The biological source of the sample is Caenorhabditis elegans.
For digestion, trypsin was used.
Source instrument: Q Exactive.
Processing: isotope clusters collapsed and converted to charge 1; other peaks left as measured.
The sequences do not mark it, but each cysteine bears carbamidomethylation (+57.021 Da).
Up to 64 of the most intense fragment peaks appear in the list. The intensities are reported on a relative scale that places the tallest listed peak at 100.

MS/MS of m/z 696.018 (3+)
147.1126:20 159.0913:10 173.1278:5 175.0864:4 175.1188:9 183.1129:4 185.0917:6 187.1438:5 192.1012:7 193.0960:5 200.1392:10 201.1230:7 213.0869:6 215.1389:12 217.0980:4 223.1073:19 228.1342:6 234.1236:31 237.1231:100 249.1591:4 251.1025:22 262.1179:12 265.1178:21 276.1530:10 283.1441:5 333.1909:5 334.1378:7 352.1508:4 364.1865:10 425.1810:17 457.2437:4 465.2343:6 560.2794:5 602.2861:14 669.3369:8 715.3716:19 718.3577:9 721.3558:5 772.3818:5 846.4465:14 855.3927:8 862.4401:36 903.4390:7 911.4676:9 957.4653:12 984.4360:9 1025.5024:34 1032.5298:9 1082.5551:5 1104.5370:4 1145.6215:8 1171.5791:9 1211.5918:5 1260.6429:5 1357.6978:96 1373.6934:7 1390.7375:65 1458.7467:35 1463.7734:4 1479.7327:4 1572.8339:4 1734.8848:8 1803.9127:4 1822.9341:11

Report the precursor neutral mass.
2085.032 Da, from (m/z − 1.00728) × 3.

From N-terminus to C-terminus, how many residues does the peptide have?
17 residues.

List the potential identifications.
TYSYLTPDLWKEEALEK (0.99)

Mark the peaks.
237.1231	a2+
1357.6978	y11+
1458.7467	y12+
251.1025	internal-YS
265.1178	b2+
147.1126	y1+
223.1073	internal-YS-CO
846.4465	y7+
215.1389	internal-LT
364.1865	internal-SYL
276.1530	y2+
159.0913	W immonium
1032.5298	y8+
718.3577	y6+
911.4676	y15++
1734.8848	y14+
1145.6215	y9+
334.1378	b3-H2O+
185.0917	internal-PD-CO
465.2343	internal-SYLT
213.0869	internal-PD
721.3558	y12-NH3++
187.1438	internal-LT-CO
1260.6429	y10+
352.1508	b3+
1479.7327	b12-H2O+
1803.9127	y15-H2O+

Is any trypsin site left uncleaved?
Number missed: 1, directly after K11.

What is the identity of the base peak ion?
The signal at m/z 237.1231 is annotated a2+: the first 2 residues (TY), charge 1+, minus CO.

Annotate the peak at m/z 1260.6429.
m/z 1260.6429 represents y10+, namely the last 10 residues (DLWKEEALEK), charge 1+.

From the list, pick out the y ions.
y1, y2, y6, y7, y8, y9, y10, y11, y12, y14 and y15.